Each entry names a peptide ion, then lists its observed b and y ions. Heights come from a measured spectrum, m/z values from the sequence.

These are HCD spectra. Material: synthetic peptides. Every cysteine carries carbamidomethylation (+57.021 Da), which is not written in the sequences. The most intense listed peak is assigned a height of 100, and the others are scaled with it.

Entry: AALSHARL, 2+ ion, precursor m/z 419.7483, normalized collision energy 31
143.081 18 b2,
248.653 32 y4²⁺,
256.166 6 b3,
292.169 45 y5²⁺,
348.711 16 y6²⁺,
359.240 17 y3,
384.230 16 y7²⁺,
496.299 30 y4,
583.331 100 y5,
696.415 35 y6,
767.452 9 y7

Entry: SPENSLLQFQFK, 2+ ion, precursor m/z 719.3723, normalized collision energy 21
147.113 18 y1,
185.092 19 b2,
294.181 44 y2,
314.135 37 b3,
422.240 35 y3,
428.178 28 b4,
515.210 30 b5,
569.308 76 y4,
627.330 20 y10²⁺,
628.294 34 b6,
675.856 54 y11²⁺,
697.367 93 y5,
741.378 35 b7,
810.451 100 y6,
869.436 35 b8,
923.535 47 y7,
1010.567 42 y8,
1016.505 14 b9,
1124.610 40 y9,
1144.563 19 b10,
1253.652 24 y10,
1291.632 11 b11

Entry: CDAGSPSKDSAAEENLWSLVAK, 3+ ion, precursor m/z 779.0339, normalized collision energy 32
147.113 22 y1,
218.150 48 y2,
276.065 80 b2,
317.218 26 y3,
347.102 65 b3,
404.123 15 b4,
430.302 22 y4,
491.155 32 b5,
503.201 5 b10²⁺,
517.334 51 y5,
574.238 7 b12²⁺,
638.759 12 b13²⁺,
703.280 10 b14²⁺,
703.414 100 y6,
760.302 7 b15²⁺,
816.498 31 y7,
816.844 13 b16²⁺,
918.362 6 b9,
922.973 37 y17²⁺,
930.541 46 y8,
966.489 12 y18²⁺,
995.000 20 y19²⁺,
1005.394 12 b10,
1030.518 23 y20²⁺,
1059.583 31 y9,
1076.431 21 b11,
1088.032 4 y21²⁺,
1147.468 18 b12,
1188.626 29 y10,
1259.663 25 y11,
1276.511 7 b13,
1417.732 6 y13

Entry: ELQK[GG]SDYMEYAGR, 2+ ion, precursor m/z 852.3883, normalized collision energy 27
175.119 9 y1,
232.140 17 y2,
303.178 17 y3,
371.193 8 b3,
466.241 19 y4,
667.296 17 y10²⁺,
726.324 19 y6,
731.325 13 y11²⁺,
889.387 40 y7,
1004.414 40 y8,
1091.446 100 y9,
1333.584 52 y10,
1461.643 9 y11

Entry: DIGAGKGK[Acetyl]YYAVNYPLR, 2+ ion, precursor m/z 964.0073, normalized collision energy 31
175.119 15 y1,
229.118 16 b2,
286.140 40 b3,
357.177 12 b4,
385.256 31 y3,
414.198 9 b5,
542.293 6 b6,
548.319 13 y4,
599.315 8 b7,
662.362 25 y5,
757.412 13 y12²⁺,
761.430 21 y6,
769.420 9 b8,
785.922 16 y13²⁺,
821.441 8 y14²⁺,
832.468 39 y7,
849.952 23 y15²⁺,
906.494 15 y16²⁺,
932.484 6 b9,
995.531 50 y8,
1095.547 2 b10,
1158.594 60 y9,
1166.584 3 b11,
1265.652 2 b12,
1328.700 21 y10,
1385.721 100 y11,
1513.816 3 y12,
1570.838 16 y13,
1698.896 3 y15

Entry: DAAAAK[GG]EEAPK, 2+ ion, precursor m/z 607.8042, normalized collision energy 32
147.113 9 y1,
187.071 88 b2,
244.166 90 y2,
258.108 90 b3,
315.203 26 y3,
329.146 38 b4,
400.183 11 b5,
408.217 6 y6²⁺,
443.735 20 y7²⁺,
444.245 19 y4,
479.254 16 y8²⁺,
514.772 22 y9²⁺,
550.291 6 y10²⁺,
573.288 35 y5,
642.321 6 b6,
815.426 58 y6,
886.463 100 y7,
900.406 3 b8,
957.500 82 y8,
971.443 14 b9,
1028.537 28 y9

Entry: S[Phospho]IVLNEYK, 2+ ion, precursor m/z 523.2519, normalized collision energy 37
147.113 25 y1,
281.090 8 b2,
310.176 51 y2,
380.158 4 b3,
383.211 2 y6²⁺,
439.219 15 y3,
553.262 56 y4,
666.346 100 y5,
765.414 88 y6,
878.498 5 y7

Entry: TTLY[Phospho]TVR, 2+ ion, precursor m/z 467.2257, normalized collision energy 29
175.119 5 y1,
203.103 19 b2,
274.187 3 y2,
366.178 24 y5²⁺,
375.235 11 y3,
416.702 12 y6²⁺,
618.265 70 y4,
731.349 100 y5,
832.396 15 y6

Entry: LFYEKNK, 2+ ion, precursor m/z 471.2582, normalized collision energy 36
147.113 8 y1,
261.160 16 b2,
414.716 1 y6²⁺,
518.293 75 y4,
553.266 26 b4,
681.361 100 b5,
828.425 36 y6